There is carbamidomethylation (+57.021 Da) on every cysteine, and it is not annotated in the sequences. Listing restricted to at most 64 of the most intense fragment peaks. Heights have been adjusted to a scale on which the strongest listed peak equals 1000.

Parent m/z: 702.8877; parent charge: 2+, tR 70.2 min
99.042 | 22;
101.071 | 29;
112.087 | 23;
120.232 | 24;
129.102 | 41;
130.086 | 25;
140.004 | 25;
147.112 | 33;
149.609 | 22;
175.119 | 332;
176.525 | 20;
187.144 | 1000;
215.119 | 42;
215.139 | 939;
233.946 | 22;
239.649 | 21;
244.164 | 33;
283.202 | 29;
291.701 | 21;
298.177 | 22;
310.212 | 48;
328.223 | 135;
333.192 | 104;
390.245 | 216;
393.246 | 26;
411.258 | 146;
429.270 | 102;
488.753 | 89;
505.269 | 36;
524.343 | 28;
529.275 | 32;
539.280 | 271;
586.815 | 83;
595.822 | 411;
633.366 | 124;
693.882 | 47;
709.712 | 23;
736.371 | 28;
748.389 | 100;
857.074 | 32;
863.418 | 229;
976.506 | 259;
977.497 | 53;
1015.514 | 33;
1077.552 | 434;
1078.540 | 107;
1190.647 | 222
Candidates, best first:
#1 TLLTLDDKDSKR (confidence 99%)
Mods: none
Chemical formula: C59H105N17O22
Calculated mass: 1403.7620 Da
Bonds covered: 9 of 11
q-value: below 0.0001
Source protein: Small ribosomal subunit protein uS4 (TRIADDRAFT_35517, B3RPS2)
Location: 56-67
Neutral mass: 1403.761 Da
Labelled peaks: 112.09 [immonium R-NH3], 175.12 [y1], 187.14 [a2], 215.14 [b2], 310.21 [b3-H2O], 328.22 [b3], 390.25 [y3], 411.26 [b4-H2O], 429.27 [b4], 488.75 [y8^2], 505.27 [y4], 524.34 [b5-H2O], 539.28 [y9^2], 586.82 [y10-H2O^2], 595.82 [y10^2], 633.37 [y5], 693.88 [precursor-H2O^2], 748.39 [y6], 863.42 [y7], 976.51 [y8], 1077.55 [y9]

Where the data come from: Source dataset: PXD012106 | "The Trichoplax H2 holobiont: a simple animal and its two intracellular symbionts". Sample source (organism): Trichoplax sp. H2. Digestion: trypsin. Spectra were acquired by HCD fragmentation; the instrument was Q Exactive.